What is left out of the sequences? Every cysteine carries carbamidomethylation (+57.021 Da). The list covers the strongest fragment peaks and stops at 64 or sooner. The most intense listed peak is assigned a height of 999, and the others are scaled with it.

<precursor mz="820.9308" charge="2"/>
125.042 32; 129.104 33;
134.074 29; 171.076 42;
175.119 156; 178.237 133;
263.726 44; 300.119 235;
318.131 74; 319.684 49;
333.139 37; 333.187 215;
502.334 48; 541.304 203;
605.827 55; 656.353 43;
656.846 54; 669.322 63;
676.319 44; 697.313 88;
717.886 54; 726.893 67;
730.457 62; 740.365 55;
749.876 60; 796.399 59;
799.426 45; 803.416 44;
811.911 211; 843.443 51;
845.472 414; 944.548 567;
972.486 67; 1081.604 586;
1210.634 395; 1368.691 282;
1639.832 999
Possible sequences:
1. TSELEHVDEVLTLR (prob. 99%)
Modifications: none
Elemental formula: C70H117N19O26
Mass error: +3.2 ppm
Backbone bonds with an ion: 9 of 13
Source protein: Hemolin (LOC113493366, A0A7E5VFP6)
Organism: Trichoplusia ni
Observed mass: 1639.847 Da
Peak annotations:
175.119 y1
502.334 y4
730.457 y6
845.472 y7
944.548 y8
1081.604 y9
541.304 y9++
1210.634 y10
605.827 y10++
726.893 y12++
318.131 b3
697.313 b6
796.399 b7
717.886 y12-H2O++
171.076 b2-H2O
300.119 b3-H2O
669.322 a6
811.911 p-H2O++

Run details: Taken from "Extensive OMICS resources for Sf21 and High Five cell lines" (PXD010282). Organisms in this study: Spodoptera frugiperda and Trichoplusia ni. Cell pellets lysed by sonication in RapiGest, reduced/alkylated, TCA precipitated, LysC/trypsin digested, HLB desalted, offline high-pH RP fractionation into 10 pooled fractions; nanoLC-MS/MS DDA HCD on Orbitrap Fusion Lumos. Sample details: strain: High Five; material: cells; extract: tryptic peptides, high pH reversed-phase prefractionated; method: MaxQuant Andromeda peak list, HCD FTMS. The digestion used trypsin. Charge deconvolution was applied to those fragments whose charge was readable.